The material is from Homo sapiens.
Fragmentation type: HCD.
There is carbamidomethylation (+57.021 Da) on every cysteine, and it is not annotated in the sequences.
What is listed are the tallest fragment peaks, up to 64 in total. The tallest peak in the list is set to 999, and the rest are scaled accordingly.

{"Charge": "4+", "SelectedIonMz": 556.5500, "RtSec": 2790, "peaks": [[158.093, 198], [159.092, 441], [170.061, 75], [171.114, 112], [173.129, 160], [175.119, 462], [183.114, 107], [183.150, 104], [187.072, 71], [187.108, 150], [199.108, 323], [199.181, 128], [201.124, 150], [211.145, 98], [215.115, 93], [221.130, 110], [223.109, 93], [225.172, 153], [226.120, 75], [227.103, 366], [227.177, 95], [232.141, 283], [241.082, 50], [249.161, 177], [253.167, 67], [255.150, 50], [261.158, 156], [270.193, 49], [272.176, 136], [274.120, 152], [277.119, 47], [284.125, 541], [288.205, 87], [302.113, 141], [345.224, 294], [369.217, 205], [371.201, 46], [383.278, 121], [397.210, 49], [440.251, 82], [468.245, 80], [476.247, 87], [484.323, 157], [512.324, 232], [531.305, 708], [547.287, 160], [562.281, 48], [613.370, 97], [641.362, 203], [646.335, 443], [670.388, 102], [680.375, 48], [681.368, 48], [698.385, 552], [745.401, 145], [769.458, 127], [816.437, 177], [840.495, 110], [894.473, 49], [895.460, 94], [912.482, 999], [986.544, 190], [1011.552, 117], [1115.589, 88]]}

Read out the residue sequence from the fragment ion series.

A neutral mass of 2222.171 Da follows from the precursor at m/z 556.5500 with charge 4+.

Here is the y series, read from the C-terminus and starting from water plus a proton (19.018):
y1 175.119: +156.101 = R
y2 232.141: +57.022 = G
y3 345.224: +113.083 = L/I
y4 531.305: +186.081 = W
y5 646.335: +115.030 = D
y6 745.401: +99.066 = V
y7 816.437: +71.036 = A
y9 986.544: +170.107 = a gap consistent with A + V, or G + L/I
y10 1115.589: +129.045 = E
Gap between the last y ion and the whole peptide (MH+): 1107.59 = a gap of unknown composition

b ions: N-terminus first, starting mass one proton (1.007):
b2 270.193: +269.186 = a gap consistent with L/I + R
b3 383.278: +113.085 = L/I
b4 512.324: +129.046 = E
b5 641.362: +129.038 = E
b6 698.385: +57.023 = G
b8 912.482: +214.097 = a gap consistent with D + V
b9 1011.552: +99.070 = V

Across the two ladders, b 1011.552 to the complement of y 1115.589: 97.04 = P

Together the steps give [269.186]LEEG[214.097]VPE[170.107]AVDWLGR, with each open stretch written as its mass. Leu and Ile weigh the same, so both are written L.

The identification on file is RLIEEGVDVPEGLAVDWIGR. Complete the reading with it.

The gap of 269.186 is RL, calculated 269.185.
The gap of 214.097 is VD, calculated 214.095.
The gap of 170.107 is GL, calculated 170.106.
Calculated mass 2222.170 Da; observed 2222.171 Da.

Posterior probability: 99%
Peak assignments:
y1 +R	175.119
y2 +G	232.141
y3 +I	345.224
y4 +W	531.305
y5 +D	646.335
y6 +V	745.401
y7 +A	816.437
y9 +GL	986.544
y10 +E	1115.589
b2 +RL	270.193
b3 +I	383.278
b4 +E	512.324
b5 +E	641.362
b6 +G	698.385
b8 +VD	912.482
b9 +V	1011.552
y1-NH3	158.093
y2-NH3	215.115
b2-NH3	253.167
b6-H2O	680.375
b8-H2O	894.473
b8-NH3	895.460
a4	484.323
a5	613.370
a6	670.388
internal-GL	171.114
internal-EG	187.072
internal-PE-CO	199.108
internal-LI-CO	199.181
internal-PE	227.103
internal-LI	227.177
internal-DW-CO	274.120
internal-PEG	284.125
internal-DW	302.113
internal-PEGL	397.210
internal-PEGLA	468.245
imm(W)	159.092